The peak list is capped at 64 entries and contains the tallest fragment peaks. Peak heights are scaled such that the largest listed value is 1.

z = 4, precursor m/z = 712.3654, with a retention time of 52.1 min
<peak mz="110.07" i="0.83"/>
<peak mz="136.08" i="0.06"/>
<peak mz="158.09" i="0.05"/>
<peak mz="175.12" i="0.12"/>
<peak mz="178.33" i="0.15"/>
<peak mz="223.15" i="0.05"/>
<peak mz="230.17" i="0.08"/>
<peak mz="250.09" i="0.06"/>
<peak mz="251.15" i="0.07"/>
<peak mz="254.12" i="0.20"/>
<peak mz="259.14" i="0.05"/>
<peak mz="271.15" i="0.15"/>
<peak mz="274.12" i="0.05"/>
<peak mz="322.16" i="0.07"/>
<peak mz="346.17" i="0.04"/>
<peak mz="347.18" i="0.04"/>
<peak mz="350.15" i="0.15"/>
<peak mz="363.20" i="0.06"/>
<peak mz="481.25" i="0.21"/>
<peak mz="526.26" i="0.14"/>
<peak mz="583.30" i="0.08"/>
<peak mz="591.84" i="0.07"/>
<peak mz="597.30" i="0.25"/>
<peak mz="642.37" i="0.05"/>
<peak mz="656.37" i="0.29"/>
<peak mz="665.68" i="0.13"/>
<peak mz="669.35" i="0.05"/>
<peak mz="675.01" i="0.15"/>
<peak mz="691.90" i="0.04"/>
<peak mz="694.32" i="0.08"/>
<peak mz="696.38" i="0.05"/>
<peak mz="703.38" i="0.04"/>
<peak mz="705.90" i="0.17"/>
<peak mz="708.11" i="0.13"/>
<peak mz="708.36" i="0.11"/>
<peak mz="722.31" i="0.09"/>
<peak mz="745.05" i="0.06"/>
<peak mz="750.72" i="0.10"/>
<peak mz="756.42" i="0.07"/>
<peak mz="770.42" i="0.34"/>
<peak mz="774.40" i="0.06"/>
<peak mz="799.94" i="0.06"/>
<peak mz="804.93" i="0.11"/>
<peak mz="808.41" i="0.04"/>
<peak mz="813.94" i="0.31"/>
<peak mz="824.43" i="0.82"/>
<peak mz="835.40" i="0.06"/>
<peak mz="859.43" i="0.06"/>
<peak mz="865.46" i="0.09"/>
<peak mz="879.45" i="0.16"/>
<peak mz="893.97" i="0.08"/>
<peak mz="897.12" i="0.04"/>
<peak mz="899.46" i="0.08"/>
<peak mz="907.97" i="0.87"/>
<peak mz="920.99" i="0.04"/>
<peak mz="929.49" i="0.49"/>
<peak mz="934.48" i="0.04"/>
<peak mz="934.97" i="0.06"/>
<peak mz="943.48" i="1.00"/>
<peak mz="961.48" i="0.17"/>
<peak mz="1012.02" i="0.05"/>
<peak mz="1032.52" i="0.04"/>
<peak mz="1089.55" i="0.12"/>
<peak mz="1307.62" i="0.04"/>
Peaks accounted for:
175.12  y1 +R
363.20  y3 +ST
526.26  y4 +Y
597.30  y5 +A
824.43  y7 +LN
961.48  y8 +H
481.25  y8^2+
1032.52  y9 +A
1089.55  y10 +G
1307.62  y12 +SM
859.43  y22^3+
271.15  b2 +NR
583.30  b6
696.38  b7 +L
591.84  b9^2+ +EK(+229.16)
656.37  b10^2+ +E
705.90  b11^2+ +V
770.42  b12^2+ +E
813.94  b13^2+ +S
879.45  b14^2+ +M
907.97  b15^2+ +G
943.48  b16^2+ +A
1012.02  b17^2+ +H
675.01  b17^3+
750.72  b19^3+ +LN
774.40  b20^3+ +A
158.09  y1-NH3
259.14  y2-NH3
346.17  y3-NH3
694.32  y6-NH3
254.12  b2-NH3
804.93  b13-H2O^2+
899.46  b15-NH3^2+
934.48  b16-H2O^2+
934.97  b16-NH3^2+
708.11  precursor-NH3^4+
223.15  internal HL-CO
251.15  internal HL
110.07  Imm-H
136.08  Imm-Y
230.17  intact tag
708.36  precursor-NH3^4+ M+1
Sequences that fit:
* NRPGSALEK(+229.16)EVESMGAHLNAYSTR	secure, 99%
Error: -0.7 ppm; Backbone bonds with an ion: 16 of 23; Source protein: Cytochrome b-c1 complex subunit 1, mitochondrial (UQCRC1, P31930); Protein positions: 103-126; Species: Homo sapiens

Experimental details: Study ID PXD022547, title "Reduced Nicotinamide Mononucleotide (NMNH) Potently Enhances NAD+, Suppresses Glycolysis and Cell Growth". Origin (species): Homo sapiens. The study tests whether reduced nicotinamide mononucleotide (NMNH) raises NAD+ and NADH more strongly than NMN and how it affects glycolysis, the TCA cycle and cell growth. Proteomics of human cultured cells treated with NMNH or control used TMT sixplex labelling, so each run holds a mix of conditions, apparently split into HPLC fractions. Protease used: trypsin. Instrument and fragmentation method: Orbitrap Fusion Lumos, HCD.